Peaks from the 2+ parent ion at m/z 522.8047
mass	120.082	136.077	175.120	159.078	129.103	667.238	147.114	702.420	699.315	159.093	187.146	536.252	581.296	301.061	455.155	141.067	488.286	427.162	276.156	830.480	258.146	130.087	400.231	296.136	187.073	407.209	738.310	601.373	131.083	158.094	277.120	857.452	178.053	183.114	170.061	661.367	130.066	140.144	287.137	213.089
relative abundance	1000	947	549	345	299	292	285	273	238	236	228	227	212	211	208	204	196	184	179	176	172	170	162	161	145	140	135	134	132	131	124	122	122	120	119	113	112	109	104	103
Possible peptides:
- LTQTLAIER [99%]
Modified residues: none | Theoretical neutral mass: 1043.5975 Da | Mass error: -2.5 ppm | Share of listed intensity explained: 20% | Bond coverage: 5 of 8 | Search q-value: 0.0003 | Protein match: Septin-1 (SEPTIN1, Q8WYJ6) | Protein positions: 68-76 | Species: Homo sapiens | Neutral mass: 1043.595 Da | Order taken from the database: L1-T2, A6-E8
Assignments:
* 158.094 = y1-NH3
* 175.120 = y1
* 187.146 = a2
* 287.137 = y2-NH3
* 488.286 = y4
* 601.373 = y5
* 702.420 = y6
* 830.480 = y7

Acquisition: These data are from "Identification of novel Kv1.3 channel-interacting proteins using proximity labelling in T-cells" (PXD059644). The specimen is from Homo sapiens. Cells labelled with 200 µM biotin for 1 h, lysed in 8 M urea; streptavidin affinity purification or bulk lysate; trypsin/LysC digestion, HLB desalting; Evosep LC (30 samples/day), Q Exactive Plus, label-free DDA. Digestion enzyme: trypsin. Fragment m/z values are singly charged equivalents where a charge could be assigned, and as recorded otherwise.